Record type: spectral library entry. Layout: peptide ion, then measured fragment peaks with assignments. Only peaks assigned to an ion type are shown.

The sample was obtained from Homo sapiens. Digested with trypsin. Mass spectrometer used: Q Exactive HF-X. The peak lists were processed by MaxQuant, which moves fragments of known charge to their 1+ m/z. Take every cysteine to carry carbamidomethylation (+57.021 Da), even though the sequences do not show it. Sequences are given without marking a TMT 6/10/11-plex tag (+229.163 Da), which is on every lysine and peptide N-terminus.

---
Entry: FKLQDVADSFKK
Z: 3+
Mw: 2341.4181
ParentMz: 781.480
msms:
  120.081: 4  # imm. F
  230.171: 53  # tag ion
  349.245: 3  # a1
  376.277: 11  # y1
  377.240: 3  # b1
  706.504: 2  # a2
  733.536: 3  # y2
  734.498: 6  # b2
  847.584: 2  # b3
  880.604: 3  # y3
  967.637: 38  # y4
  1082.665: 5  # y5
  1090.669: 34  # b5
  1153.701: 5  # y6
  1161.748: 1  # a6
  1189.738: 5  # b6
  1252.770: 13  # y7
  1260.773: 3  # b7
  1367.798: 3  # y8
  1375.802: 16  # b8
  1462.834: 2  # b9
  1608.944: 1  # y10
  1966.200: 2  # y11
  2342.434: 100  # prec
Posterior probability: 99%